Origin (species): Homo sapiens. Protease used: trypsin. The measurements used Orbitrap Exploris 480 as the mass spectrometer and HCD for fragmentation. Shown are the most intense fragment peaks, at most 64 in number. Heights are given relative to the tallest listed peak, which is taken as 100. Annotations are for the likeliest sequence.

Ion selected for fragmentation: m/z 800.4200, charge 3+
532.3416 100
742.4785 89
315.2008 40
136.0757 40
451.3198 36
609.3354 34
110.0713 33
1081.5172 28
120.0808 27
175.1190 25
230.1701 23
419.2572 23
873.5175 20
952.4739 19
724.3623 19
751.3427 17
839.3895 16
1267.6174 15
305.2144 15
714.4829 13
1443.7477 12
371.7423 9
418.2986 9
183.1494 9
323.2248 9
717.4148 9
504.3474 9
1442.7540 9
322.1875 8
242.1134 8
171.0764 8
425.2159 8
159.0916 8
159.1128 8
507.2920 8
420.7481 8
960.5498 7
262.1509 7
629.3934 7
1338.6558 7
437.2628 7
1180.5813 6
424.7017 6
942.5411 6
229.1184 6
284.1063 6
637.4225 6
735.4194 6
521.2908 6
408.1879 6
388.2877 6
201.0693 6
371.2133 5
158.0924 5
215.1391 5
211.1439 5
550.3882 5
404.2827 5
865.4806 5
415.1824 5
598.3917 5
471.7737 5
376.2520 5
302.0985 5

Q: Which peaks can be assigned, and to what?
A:
532.3416  b2
742.4785  b4
136.0757  Y immonium
609.3354  y5
1081.5172  y9
175.1190  y1
419.2572  b1
873.5175  b5
952.4739  y8
724.3623  y6
839.3895  y7
1267.6174  y11
305.2144  intact tag
714.4829  a4
183.1494  internal LP-CO
504.3474  a2
425.2159  y3
960.5498  b6
262.1509  y2
629.3934  b3
1338.6558  y12
1180.5813  y10
942.5411  b6-H2O
229.1184  internal VE
408.1879  y3-NH3
158.0924  y1-NH3
211.1439  internal LP
415.1824  internal IDDA
302.0985  internal DDA

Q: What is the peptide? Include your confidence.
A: [TMTpro]-NLPIMSTASVEIDDALYSR
Conf.: high

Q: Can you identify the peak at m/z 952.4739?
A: m/z 952.4739 is identified as y8, representing the last 8 residues (IDDALYSR), charge 1+.

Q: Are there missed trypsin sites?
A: Missed cleavages: none.

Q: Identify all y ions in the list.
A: y1, y2, y3, y5, y6, y7, y8, y9, y10, y11 and y12.